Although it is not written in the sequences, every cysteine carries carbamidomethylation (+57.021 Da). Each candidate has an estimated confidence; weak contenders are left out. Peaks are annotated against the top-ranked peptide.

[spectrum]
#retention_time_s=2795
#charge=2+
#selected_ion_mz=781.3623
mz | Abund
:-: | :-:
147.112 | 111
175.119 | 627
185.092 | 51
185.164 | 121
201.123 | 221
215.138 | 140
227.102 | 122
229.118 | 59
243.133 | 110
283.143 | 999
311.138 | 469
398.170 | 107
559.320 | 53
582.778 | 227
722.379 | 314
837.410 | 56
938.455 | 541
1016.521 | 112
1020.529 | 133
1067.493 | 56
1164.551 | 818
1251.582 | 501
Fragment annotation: 175.119 y1 +R | 559.320 y5 | 722.379 y6 +Y | 837.410 y7 +D | 938.455 y8 +T | 1067.493 y9 +E | 1164.551 y10 +P | 582.778 y10 2+ | 1251.582 y11 +S | 311.138 b2 +YF | 398.170 b3 +S | 283.143 a2 | 185.092 int. SP | 215.138 int. LE-CO | 227.102 int. PE | 243.133 int. LE
ID: YFSPETDYAALER (prob. 99%)
Formula: C71H100N16O24
Monoisotopic mass: 1560.7096 Da
Share of listed intensity explained: 87%
Cleavages seen: 8 of 12
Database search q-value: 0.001

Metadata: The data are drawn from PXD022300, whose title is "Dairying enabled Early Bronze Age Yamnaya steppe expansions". Proteins were digested with trypsin. Which instrument? Q Exactive HF.